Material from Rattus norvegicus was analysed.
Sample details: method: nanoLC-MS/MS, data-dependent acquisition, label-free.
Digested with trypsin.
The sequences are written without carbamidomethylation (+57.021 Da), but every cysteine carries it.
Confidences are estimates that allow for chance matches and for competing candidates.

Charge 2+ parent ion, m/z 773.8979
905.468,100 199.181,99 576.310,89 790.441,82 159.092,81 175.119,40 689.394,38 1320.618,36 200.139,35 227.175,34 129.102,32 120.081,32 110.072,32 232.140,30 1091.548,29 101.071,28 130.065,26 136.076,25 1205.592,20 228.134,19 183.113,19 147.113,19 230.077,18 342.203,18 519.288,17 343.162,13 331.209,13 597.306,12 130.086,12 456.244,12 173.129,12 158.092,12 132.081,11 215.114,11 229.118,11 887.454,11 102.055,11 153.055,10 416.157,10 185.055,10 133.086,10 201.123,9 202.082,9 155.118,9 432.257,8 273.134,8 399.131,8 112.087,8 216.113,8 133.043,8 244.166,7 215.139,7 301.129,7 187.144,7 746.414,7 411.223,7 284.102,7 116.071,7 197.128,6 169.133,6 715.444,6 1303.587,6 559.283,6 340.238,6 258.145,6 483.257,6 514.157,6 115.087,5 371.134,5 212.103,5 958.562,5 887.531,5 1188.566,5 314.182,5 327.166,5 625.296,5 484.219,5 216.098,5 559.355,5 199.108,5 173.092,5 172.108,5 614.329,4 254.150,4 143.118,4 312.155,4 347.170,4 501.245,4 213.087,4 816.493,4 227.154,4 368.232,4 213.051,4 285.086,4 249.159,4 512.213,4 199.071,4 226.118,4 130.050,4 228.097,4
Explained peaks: 175.12 y1 | 232.14 y2 | 331.21 y3 | 432.26 y4 | 519.29 y5 | 576.31 y6 | 689.39 y7 | 790.44 y8 | 905.47 y9 | 1091.55 y10 | 1205.59 y11 | 1320.62 y12 | 227.18 b2 | 342.20 b3 | 456.24 b4 | 158.09 y1-NH3 | 215.11 y2-NH3 | 314.18 y3-NH3 | 559.28 y6-NH3 | 887.45 y9-H2O | 1188.57 y11-NH3 | 1303.59 y12-NH3 | 625.30 b5-NH3 | 199.18 a2 | 173.13 internal TV-CO | 183.11 internal TV-H2O | 187.14 internal TL-CO | 197.13 internal TL-H2O | 201.12 internal TV | 202.08 internal DN-CO | 215.14 internal TL | 229.12 internal LD | 230.08 internal DN | 258.15 internal LGS | 273.13 internal NW-CO | 301.13 internal NW | 343.16 internal LDN | 416.16 internal DNW | 112.09 imm(R-NH3) | 159.09 imm(W)
Suggested sequence: LLDNWDTLGSTVGR
ID confidence: secure, 99%
Modified residues: none; Formula: C67H107N19O23; Precursor mass error: +1.6 ppm; Explained intensity: 63%; Bonds covered: 12 of 13; Species: Rattus norvegicus; Stretches of unproven order: none